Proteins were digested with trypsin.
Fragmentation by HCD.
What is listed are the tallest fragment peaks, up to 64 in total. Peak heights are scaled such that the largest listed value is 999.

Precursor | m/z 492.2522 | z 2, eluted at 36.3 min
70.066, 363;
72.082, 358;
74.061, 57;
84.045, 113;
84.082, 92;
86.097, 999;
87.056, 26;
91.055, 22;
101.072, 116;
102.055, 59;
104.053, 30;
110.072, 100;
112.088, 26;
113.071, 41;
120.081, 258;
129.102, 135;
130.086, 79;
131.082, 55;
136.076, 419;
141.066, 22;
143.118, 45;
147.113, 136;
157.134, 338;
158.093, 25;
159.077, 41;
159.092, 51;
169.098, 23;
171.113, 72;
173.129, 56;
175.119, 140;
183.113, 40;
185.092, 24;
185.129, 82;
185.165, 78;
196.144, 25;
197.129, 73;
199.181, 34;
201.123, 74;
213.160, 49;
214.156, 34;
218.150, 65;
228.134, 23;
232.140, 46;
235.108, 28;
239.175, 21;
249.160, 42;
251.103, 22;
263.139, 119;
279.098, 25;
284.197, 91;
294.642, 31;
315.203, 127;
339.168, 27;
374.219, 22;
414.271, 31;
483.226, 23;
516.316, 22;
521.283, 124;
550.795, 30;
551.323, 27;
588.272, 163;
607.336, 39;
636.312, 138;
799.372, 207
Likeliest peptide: ALYDFQAR
Confidence in the match: 99%
Other contenders: nothing close
Modified residues: none; Mass error: +2.7 ppm; Matched intensity: 48%; Bonds covered: 5 of 7; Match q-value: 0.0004; Neutral mass: 982.490 Da
Fragment assignments:
84.045  immonium Q-NH3
86.097  immonium L/I
101.072  immonium Q
112.088  immonium R-NH3
120.081  immonium F
136.076  immonium Y
157.134  a2
158.093  y1-NH3
175.119  y1
185.129  b2
251.103  YD-CO internal
279.098  YD internal
374.219  y3
521.283  y4
636.312  y5
799.372  y6